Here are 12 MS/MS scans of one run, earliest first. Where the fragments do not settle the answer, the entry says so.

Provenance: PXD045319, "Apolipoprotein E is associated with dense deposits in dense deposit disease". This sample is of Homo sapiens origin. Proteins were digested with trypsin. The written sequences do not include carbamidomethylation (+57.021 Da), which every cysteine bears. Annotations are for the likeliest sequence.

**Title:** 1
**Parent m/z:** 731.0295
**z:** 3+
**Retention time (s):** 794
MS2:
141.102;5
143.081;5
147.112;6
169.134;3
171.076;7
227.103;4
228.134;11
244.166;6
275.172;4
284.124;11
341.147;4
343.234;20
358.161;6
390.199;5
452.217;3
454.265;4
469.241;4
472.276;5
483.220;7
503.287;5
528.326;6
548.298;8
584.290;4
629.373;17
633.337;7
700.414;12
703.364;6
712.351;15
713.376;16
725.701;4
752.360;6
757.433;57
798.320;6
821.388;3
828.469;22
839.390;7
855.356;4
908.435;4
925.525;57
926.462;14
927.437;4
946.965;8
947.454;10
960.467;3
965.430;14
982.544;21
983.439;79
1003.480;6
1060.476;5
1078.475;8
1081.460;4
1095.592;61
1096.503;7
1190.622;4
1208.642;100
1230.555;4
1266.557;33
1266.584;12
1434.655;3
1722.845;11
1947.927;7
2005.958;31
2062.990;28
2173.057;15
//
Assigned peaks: int. GP[+15.9949]-CO = 143.081, y1 = 147.112, int. GP[+15.9949] = 171.076, int. P[+15.9949]P[+15.9949] = 227.103, y2 = 244.166, int. GP[+15.9949]P[+15.9949] = 284.124, int. GP[+15.9949]P[+15.9949]G = 341.147, b5-NH3 = 452.217, y10-H2O(2+) = 454.265, b5 = 469.241, b11-H2O(2+) = 483.220, y5 = 528.326, y12(2+) = 548.298, y6 = 629.373, y14(2+) = 633.337, y7 = 700.414, b8 = 752.360, y8 = 757.433, b9-H2O = 821.388, y9 = 828.469, b9 = 839.390, y10 = 925.525, y21(2+) = 946.965, b11-H2O = 965.430, y11 = 982.544, b11 = 983.439, y22(2+) = 1003.480, b12-H2O = 1078.475, y12 = 1095.592, b12 = 1096.503, y13-H2O = 1190.622, y13 = 1208.642, b14 = 1266.557, b16 = 1434.655, y19 = 1722.845, b22 = 1947.927, y22 = 2005.958, y23 = 2062.990
Top hit: KGP[+15.9949]P[+15.9949]GP[+15.9949]P[+15.9949]GSSGP[+15.9949]P[+15.9949]GPAGATGRAPK (confidence 75%)
Measured neutral mass: 2190.067 Da

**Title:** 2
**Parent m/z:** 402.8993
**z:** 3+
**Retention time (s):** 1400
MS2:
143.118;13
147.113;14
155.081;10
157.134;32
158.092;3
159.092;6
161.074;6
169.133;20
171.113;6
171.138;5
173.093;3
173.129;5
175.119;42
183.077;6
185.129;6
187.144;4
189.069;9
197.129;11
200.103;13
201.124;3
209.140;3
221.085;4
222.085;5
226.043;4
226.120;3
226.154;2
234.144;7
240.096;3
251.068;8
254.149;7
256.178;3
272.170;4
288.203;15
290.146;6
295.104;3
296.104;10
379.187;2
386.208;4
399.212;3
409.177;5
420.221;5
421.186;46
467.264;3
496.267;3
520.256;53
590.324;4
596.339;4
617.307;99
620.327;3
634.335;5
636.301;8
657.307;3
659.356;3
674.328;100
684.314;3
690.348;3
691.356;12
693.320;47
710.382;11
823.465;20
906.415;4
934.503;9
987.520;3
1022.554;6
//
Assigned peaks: y1 = 147.113, a2 = 157.134, b2 = 185.129, y8-H2O(2+) = 467.264, y5 = 596.339, y6 = 710.382, y7 = 823.465, y8-NH3 = 934.503, y9 = 1022.554
Top hit: AIAQLNSK[+14.0157]YGK (confidence 30%)
Measured neutral mass: 1205.676 Da

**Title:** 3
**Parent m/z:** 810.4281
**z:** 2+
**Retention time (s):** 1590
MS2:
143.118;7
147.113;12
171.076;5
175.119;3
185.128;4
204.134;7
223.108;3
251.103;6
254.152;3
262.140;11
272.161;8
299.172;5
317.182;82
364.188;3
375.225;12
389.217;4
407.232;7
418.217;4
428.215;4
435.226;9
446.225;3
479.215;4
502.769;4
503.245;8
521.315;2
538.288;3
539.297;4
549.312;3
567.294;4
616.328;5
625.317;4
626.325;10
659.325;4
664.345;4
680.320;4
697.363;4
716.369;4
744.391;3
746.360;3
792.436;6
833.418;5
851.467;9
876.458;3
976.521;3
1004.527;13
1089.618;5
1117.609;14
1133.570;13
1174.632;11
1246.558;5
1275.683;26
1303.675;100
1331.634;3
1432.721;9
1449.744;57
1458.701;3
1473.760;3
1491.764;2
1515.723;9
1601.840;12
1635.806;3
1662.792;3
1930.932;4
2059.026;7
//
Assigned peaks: a2 = 143.118, y1 = 147.113, int. P[+15.9949]G = 171.076, int. AL = 185.128, y2 = 204.134, y3-H2O = 299.172, y3 = 317.182, y8-NH3(2+) = 364.188, y4-H2O = 428.215, y4 = 446.225, b11(2+) = 502.769, y5 = 503.245, y6 = 616.328, y15-H2O(2+) = 716.369, y8 = 744.391, b9 = 876.458, b11 = 1004.527, a12 = 1089.618, b12 = 1117.609, b13 = 1174.632, a14 = 1275.683, b14 = 1303.675, y15-NH3 = 1432.721, y15 = 1449.744, b16 = 1473.760
Top hit: GLP[+15.9949]GPRGPQGALGEP[+15.9949]GK (confidence 60%)
Measured neutral mass: 1618.842 Da

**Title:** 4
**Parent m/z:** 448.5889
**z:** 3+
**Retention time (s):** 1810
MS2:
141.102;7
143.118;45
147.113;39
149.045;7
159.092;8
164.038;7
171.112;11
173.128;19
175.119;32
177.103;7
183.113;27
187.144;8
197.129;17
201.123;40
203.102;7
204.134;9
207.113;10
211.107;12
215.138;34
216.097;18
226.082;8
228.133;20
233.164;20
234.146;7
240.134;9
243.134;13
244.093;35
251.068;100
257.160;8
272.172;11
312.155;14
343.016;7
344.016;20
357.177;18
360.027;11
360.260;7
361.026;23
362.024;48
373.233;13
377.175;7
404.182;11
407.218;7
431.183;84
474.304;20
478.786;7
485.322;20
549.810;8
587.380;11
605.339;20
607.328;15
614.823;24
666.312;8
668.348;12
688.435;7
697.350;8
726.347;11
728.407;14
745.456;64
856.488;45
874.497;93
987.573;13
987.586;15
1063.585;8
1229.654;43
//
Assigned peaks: y1 = 147.113, y2-NH3 = 201.123, b2-NH3 = 211.107, b2 = 228.133, b3 = 357.177, y3 = 360.260, y7(2+) = 373.233, y4 = 474.304, y10-H2O(2+) = 549.810, y5 = 587.380, y11-NH3(2+) = 607.328, y6 = 688.435, y7 = 745.456, y8-H2O = 856.488, y8 = 874.497, y9 = 987.586
Top hit: LNEIEGTLNK[+14.0157]AK (confidence 70%); alternatively LNEIEGTLNKAK[+14.0157] (confidence 15%)
Species: Homo sapiens; Measured neutral mass: 1342.745 Da

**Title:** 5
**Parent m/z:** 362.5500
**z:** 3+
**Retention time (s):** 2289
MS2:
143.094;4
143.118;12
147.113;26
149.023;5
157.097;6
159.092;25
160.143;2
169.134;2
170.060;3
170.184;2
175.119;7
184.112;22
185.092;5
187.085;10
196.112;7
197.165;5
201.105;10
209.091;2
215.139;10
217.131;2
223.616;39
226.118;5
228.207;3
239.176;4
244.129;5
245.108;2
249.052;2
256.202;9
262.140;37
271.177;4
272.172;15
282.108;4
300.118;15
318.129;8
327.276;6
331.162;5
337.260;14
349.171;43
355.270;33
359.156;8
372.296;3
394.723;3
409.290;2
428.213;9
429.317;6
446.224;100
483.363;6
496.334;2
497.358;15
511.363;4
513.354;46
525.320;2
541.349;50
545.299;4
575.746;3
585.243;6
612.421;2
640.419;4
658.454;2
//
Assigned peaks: y1 = 147.113, int. PS-CO = 157.097, immonium W = 159.092, b3-H2O(2+) = 169.134, int. PS = 185.092, y4(2+) = 223.616, a2 = 228.207, b2-NH3 = 239.176, y2-H2O = 244.129, b2 = 256.202, y2 = 262.140, b4(2+) = 271.177, int. PSD-H2O = 282.108, int. PSD = 300.118, a3 = 327.276, y3-H2O = 331.162, b3-H2O = 337.260, y3 = 349.171, b3 = 355.270, y4-H2O = 428.213, y4 = 446.224, a4 = 513.354, b4 = 541.349, a5 = 612.421, b5 = 640.419
Top hit: K[+14.0157]LVWVPSDK (confidence 90%)
Mass error: +0.1 ppm; Species: Homo sapiens; Measured neutral mass: 1084.628 Da

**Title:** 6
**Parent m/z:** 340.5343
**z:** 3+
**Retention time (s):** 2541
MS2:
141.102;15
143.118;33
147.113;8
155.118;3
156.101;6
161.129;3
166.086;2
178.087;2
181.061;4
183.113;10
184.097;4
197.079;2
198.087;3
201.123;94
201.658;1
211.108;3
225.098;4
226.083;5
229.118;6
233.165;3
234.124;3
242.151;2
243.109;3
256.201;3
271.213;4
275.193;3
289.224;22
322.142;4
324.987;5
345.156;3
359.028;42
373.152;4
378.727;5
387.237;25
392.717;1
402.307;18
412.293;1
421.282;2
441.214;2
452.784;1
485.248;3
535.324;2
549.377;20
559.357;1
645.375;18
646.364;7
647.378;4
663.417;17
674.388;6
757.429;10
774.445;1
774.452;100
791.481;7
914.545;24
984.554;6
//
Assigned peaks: y1 = 147.113, a2 = 201.123, y3(2+) = 201.658, b2-H2O = 211.108, b2 = 229.118, int. LQ = 242.151, int. QN = 243.109, int. LK[+14.0157] = 256.201, y2-H2O = 271.213, y4(2+) = 275.193, y2 = 289.224, y3 = 402.307, y7(2+) = 452.784, y4 = 549.377, y5 = 663.417, y6-NH3 = 774.452, y6 = 791.481
Top hit: DLQNFLK[+14.0157]K (confidence 55%); alternatively DLQNFLKK[+14.0157] (confidence 35%)
Species: Homo sapiens; Measured neutral mass: 1018.581 Da

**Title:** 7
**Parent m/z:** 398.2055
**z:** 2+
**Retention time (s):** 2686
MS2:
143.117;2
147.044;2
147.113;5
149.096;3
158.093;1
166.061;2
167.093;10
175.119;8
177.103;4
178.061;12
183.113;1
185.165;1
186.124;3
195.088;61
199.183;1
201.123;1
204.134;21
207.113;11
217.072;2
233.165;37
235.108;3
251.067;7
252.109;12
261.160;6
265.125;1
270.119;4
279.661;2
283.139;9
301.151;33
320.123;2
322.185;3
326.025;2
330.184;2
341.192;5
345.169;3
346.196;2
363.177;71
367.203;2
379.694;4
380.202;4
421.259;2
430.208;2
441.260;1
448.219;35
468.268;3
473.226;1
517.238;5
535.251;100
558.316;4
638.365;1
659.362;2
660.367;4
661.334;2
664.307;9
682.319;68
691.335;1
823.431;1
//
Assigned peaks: y1 = 147.113, y2-H2O = 186.124, y2 = 204.134, int. FS-CO = 207.113, a2 = 233.165, int. FS = 235.108, b2 = 261.160, y3-H2O = 283.139, y3 = 301.151, b3-H2O = 330.184, y4-H2O = 430.208, y4 = 448.219, y5-H2O = 517.238, y5 = 535.251, y6-H2O = 664.307, y6 = 682.319
Top hit: IFSFD[-18.0106]GK (confidence 90%)
Mass error: +0.2 ppm; Species: Homo sapiens; Measured neutral mass: 794.396 Da

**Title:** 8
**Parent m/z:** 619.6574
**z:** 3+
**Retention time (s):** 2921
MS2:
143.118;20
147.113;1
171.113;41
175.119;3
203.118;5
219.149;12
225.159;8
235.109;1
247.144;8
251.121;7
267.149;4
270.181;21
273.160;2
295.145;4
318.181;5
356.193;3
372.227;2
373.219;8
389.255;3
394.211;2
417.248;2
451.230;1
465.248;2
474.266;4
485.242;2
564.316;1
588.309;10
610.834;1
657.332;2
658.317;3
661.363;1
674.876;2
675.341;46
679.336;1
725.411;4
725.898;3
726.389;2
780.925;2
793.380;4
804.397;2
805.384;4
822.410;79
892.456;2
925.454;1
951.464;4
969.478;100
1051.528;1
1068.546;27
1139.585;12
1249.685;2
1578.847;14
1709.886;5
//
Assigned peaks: -
Top hit: no peptide assigned
Measured neutral mass: 1855.950 Da

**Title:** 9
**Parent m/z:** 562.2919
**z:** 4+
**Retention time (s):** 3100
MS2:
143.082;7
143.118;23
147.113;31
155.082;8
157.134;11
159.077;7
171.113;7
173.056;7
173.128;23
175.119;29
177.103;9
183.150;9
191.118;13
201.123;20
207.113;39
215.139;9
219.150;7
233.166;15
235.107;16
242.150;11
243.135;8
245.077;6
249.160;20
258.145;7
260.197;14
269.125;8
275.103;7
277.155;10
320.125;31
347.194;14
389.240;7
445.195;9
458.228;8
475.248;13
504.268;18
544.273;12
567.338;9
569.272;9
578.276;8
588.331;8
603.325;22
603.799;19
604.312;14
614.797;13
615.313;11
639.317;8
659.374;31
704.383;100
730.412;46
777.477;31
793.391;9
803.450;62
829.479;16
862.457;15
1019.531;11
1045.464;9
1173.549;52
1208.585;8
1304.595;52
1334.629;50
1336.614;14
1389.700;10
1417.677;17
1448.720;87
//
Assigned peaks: -
Top hit: none found
Measured neutral mass: 2245.138 Da

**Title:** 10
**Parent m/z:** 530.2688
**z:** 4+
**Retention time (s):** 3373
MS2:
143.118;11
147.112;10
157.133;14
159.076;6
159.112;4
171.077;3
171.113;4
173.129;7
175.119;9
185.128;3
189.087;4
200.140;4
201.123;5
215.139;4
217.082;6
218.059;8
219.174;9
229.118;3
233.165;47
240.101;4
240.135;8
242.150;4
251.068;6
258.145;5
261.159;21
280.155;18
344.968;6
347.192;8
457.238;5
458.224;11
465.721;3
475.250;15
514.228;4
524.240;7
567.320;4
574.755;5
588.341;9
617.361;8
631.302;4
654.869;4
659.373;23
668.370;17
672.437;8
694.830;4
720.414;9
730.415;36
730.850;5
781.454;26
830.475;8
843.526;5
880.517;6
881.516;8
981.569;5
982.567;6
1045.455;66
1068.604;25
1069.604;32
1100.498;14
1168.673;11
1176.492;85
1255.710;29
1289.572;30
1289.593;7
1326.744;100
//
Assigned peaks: y1 = 147.112, b2-H2O = 171.077, b2 = 189.087, int. VAA = 242.150, y2-H2O = 258.145, y3 = 347.192, y4-H2O = 457.238, y4-NH3 = 458.224, b8(2+) = 465.721, y4 = 475.250, b9-H2O(2+) = 514.228, y5 = 588.341, y6 = 659.373, b12(2+) = 694.830, y7 = 730.415, b9 = 1045.455, b10 = 1176.492, b11 = 1289.593
Top hit: STDHPK[+14.0157]YSDMIVAAIQAEK (confidence 70%); alternatively STD[+14.0157]HPKYSDMIVAAIQAEK (confidence 10%)
Measured neutral mass: 2117.046 Da

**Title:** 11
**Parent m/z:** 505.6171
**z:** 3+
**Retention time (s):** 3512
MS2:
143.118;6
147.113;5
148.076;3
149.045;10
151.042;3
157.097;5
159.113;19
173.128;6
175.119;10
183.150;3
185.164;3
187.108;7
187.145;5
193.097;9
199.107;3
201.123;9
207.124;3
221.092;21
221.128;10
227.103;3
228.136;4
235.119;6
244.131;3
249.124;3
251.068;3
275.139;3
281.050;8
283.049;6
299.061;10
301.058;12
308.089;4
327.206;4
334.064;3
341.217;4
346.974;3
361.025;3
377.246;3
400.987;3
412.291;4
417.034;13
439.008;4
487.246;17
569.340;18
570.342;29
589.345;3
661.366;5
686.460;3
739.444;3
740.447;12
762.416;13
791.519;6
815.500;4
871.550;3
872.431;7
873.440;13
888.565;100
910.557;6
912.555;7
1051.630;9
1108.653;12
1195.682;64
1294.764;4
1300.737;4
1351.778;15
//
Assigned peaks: int. GV = 157.097, int. VS-CO = 159.113, y1 = 175.119, int. VS = 187.108, a2 = 193.097, int. PT = 199.107, b2 = 221.092, int. GVS = 244.131, y10-H2O(2+) = 589.345, y6 = 791.519, y7-NH3 = 871.550, y7 = 888.565, y8 = 1051.630, y9 = 1108.653, y10 = 1195.682, y11 = 1294.764, y12 = 1351.778
Top hit: YGVSGYPTLK[+14.0157]IFR (confidence 85%)
Mass error: +0.1 ppm; Species: Homo sapiens; Measured neutral mass: 1513.829 Da

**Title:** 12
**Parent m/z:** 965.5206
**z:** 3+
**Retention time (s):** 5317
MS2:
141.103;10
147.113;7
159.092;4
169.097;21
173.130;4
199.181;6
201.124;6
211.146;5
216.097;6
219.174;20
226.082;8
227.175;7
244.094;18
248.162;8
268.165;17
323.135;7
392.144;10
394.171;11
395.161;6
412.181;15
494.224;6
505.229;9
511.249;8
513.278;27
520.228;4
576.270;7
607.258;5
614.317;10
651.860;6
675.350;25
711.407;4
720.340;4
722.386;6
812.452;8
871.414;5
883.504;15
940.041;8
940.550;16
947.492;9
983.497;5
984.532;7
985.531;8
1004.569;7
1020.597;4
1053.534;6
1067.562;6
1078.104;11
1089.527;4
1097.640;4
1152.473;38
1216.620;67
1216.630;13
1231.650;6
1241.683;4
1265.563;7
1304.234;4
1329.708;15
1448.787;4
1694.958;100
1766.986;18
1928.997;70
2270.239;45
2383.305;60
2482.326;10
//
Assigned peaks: int. PA-CO = 141.103, y1 = 147.113, int. PA = 169.097, y4-NH3(2+) = 201.124, int. PI = 211.146, a2 = 216.097, b2-H2O = 226.082, b2 = 244.094, y2 = 248.162, int. PAV = 268.165, b3-H2O = 323.135, int. DFE = 392.144, b4-H2O = 394.171, b4-NH3 = 395.161, b4 = 412.181, b5-NH3 = 494.224, int. IDFE = 505.229, b5 = 511.249, y6 = 675.350, y16(2+) = 883.504, y17(2+) = 940.041, y17(2+) M+1 = 940.550, y18(2+) = 1004.569, y19(2+) = 1078.104, y22(2+) = 1241.683, y15 = 1694.958, y20 = 2270.239, y21 = 2383.305, y22 = 2482.326
Top hit: ENPAVIDFELAPIVDLVRNIPCAVTK as its M+1 isotope (confidence 90%)
Species: Homo sapiens; Measured neutral mass: 2893.540 Da (M+1 peak)